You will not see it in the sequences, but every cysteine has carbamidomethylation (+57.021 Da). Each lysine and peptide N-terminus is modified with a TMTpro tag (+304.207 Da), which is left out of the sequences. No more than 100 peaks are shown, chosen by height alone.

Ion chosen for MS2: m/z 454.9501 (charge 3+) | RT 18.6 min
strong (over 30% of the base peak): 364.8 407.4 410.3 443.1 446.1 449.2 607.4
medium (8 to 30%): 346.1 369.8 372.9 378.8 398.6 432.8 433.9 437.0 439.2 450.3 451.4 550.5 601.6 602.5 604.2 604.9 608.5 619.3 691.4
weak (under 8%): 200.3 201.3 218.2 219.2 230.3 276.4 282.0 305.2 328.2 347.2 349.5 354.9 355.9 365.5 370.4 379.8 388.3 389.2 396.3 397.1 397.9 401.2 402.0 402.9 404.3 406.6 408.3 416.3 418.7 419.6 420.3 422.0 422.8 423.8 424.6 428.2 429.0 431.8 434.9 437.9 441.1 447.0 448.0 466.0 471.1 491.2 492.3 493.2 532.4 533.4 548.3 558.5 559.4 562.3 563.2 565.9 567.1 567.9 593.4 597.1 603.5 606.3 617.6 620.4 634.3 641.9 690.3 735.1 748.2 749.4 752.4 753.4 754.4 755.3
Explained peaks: 451.4 y1 +K, 550.5 y2 +V, 607.4 y3 +G, 372.9 y4^2 +H, 404.3 b1 +V, 619.3 b3 +QS, 378.8 b4^2 +H, 407.4 b5^2 +G, 369.8 b4-H2O^2, 449.2 precursor-H2O^3, 608.5 y3 13C, 620.4 b3 13C
Match: VQSHGVK
Conf.: 0.98
Modified residues: only the fixed ones | Chemical formula: C48[13C]14H105N13[15N]4O16 | Residues the ladder does not order: Q2-S3

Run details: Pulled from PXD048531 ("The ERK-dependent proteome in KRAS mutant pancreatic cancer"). Sample from Homo sapiens. Conditions of this sample: material: cultured cells; health: pancreatic ductal adenocarcinoma (KRAS mutant); extract: total peptides (global proteome); multiplexed conditions: SCH772984 1 uM vs vehicle (DMSO), 1 h and 24 h; fraction: 8. Protease used: trypsin. Fragmentation was carried out by CID, with Orbitrap Fusion Lumos as the instrument. Fragment tolerance: 0.5 m/z.